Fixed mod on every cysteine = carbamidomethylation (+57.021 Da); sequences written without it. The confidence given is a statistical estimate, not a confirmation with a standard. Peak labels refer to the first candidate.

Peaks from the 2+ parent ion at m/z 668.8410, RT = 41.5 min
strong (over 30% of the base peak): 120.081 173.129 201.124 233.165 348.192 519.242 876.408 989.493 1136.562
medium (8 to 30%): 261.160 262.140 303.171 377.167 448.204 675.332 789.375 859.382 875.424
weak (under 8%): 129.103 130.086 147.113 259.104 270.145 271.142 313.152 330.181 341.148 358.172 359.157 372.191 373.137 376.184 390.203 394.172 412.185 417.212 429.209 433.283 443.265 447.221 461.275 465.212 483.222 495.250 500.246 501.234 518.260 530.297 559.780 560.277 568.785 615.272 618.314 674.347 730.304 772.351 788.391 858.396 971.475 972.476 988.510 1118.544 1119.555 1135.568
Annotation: {"y1 +K": 147.11, "y2 +D": 262.14, "y3 +N[Deamidated]": 377.17, "y4 +A": 448.20, "y5 +A": 519.24, "y6 +V": 618.31, "y7 +G": 675.33, "y8 +N": 789.38, "y9 +S": 876.41, "y10 +L": 989.49, "y10^2+": 495.25, "y11 +F": 1136.56, "y11^2+": 568.79, "b2 +SL": 201.12, "b3 +F": 348.19, "b4 +L": 461.28, "y1-18": 129.10, "y1-17": 130.09, "y3-18": 359.16, "y5-18": 501.23, "y8-17": 772.35, "y9-18": 858.40, "y9-17": 859.38, "y10-18": 971.48, "y11-18": 1118.54, "y11-18^2+": 559.78, "b3-18": 330.18, "b4-18": 443.27, "b5-18": 530.30, "a2": 173.13, "a4": 433.28, "internal-LF-28": 233.17, "internal-SNG": 259.10, "internal-LF": 261.16, "internal-NGV": 271.14, "internal-SNGV": 358.17, "internal-LSNG": 372.19, "internal-AAN[Deamidated]D": 373.14, "Imm-F": 120.08, "y11-18^2+ isotope": 560.28, "y10-18 isotope": 972.48}
What it could be:
1. SLFLSNGVAAN[Deamidated]DK: 0.90
2. SLFLSN[Deamidated]GVAANDK: 0.05
The doubt is over which residue is modified.
Mods: deamidation on N11; Monoisotopic mass: 1335.6670 Da; Error: +0.3 ppm; Backbone bonds with an ion: 11 of 12; Source protein: Dual specificity protein phosphatase 21 (DUSP21, Q9H596); Protein positions: 28-40; Neutral mass: 1335.667 Da

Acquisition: Sample: Homo sapiens. The protease here was trypsin. The fragments were produced by HCD.